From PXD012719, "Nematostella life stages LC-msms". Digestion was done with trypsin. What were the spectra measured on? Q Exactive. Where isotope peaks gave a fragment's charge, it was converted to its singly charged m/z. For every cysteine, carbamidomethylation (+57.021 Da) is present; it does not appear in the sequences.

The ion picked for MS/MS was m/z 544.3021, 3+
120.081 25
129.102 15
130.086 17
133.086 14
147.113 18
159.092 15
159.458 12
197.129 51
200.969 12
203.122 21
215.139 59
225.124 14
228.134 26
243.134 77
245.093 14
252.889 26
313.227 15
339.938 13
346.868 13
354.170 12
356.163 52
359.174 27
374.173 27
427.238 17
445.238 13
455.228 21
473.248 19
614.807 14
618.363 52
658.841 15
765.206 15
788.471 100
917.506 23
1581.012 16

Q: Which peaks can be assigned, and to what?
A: 129.10 y1-H2O, 130.09 y1-NH3, 147.11 y1, 215.14 a2, 225.12 b2-H2O, 228.13 int. VQ, 243.13 b2, 356.16 b3-H2O, 359.17 int. MVQ, 374.17 b3, 455.23 b4-H2O, 473.25 b4, 618.36 y5, 788.47 y7, 917.51 y8

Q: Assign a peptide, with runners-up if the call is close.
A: ELMVQLEGLMNLLK (99%)

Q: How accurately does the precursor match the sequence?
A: That is an error of +0.7 ppm, since the calculated m/z is 544.3017.

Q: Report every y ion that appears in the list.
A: y1, y5, y7 and y8.